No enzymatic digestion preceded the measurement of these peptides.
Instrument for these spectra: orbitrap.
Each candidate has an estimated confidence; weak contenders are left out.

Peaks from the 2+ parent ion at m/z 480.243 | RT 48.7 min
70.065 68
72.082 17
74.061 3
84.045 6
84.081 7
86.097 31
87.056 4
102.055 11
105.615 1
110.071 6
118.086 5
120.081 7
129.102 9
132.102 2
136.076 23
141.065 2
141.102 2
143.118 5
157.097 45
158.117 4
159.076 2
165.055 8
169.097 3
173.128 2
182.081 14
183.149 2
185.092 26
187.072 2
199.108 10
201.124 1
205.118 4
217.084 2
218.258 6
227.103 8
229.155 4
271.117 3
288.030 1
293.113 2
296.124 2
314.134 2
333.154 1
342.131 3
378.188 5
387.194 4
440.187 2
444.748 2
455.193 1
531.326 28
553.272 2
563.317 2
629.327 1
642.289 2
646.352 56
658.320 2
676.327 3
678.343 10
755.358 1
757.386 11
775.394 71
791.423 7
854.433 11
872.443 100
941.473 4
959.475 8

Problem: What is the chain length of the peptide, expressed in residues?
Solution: It has 9 residues.

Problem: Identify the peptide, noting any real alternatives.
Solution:
- SPEDGRLSV (prob. 99%)

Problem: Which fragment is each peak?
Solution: 70.07 imm(P) | 72.08 imm(V) | 84.05 imm(E-H2O) | 86.10 imm(L/I) | 102.06 imm(E) | 118.09 y1 | 157.10 a2 | 173.13 internal LS-CO | 185.09 b2 | 199.11 internal PE-CO | 201.12 internal LS | 205.12 y2 | 227.10 internal PE | 296.12 b3-H2O | 314.13 b3 | 342.13 internal PED | 378.19 b7^2+ | 531.33 y5 | 629.33 y6-NH3 | 642.29 b6 | 646.35 y6 | 757.39 y7-H2O | 775.39 y7 | 854.43 y8-H2O | 872.44 y8 | 959.48 parent